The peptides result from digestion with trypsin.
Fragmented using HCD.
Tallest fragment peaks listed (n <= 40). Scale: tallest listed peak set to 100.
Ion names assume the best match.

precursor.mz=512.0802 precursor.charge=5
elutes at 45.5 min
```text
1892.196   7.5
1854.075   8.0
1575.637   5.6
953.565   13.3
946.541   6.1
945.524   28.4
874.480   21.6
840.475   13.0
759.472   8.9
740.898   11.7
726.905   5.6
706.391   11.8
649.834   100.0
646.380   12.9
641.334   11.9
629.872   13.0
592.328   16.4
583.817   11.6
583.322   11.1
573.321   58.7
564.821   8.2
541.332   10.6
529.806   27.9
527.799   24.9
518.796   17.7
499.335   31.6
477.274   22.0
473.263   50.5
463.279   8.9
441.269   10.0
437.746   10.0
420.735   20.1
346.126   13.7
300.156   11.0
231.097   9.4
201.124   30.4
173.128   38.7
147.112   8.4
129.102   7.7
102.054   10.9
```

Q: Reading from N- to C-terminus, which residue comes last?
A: Lysine, i.e. K.

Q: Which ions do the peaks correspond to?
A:
mz,ion
147.112,y1 +K
499.335,y4 +PRV
646.380,y5 +M[Oxidation]
874.480,y7 +DL
437.746,y7(2+)
945.524,y8 +A
473.263,y8(2+)
529.806,y9(2+) +L
573.321,y10(2+) +S
629.872,y11(2+) +L
420.735,b7(2+)
477.274,b8(2+) +I
527.799,b9(2+) +T
592.328,b10(2+) +E
649.834,b11(2+) +D
129.102,y1-H2O
518.796,b9-H2O(2+)
583.322,b10-H2O(2+)
583.817,b10-NH3(2+)
740.898,b13-H2O(2+)
173.128,int SI-CO
201.124,int SI
231.097,int TE
300.156,int LAD
346.126,int EES
102.054,imm E

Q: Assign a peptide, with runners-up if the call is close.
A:
1) KPRIEESITEDLSLADLM[Oxidation]PRVK (prob. 99%)

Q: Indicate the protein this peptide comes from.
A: Exosome RNA helicase MTR4 (MTREX, P42285), residues 79 to 100.

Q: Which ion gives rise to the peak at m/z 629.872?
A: Peak at m/z 629.872, assigned y11(2+): the last 11 residues (LSLADLMPRVK), charge 2+.

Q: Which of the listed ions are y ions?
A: y1, y4, y5, y7, y8, y9, y10 and y11.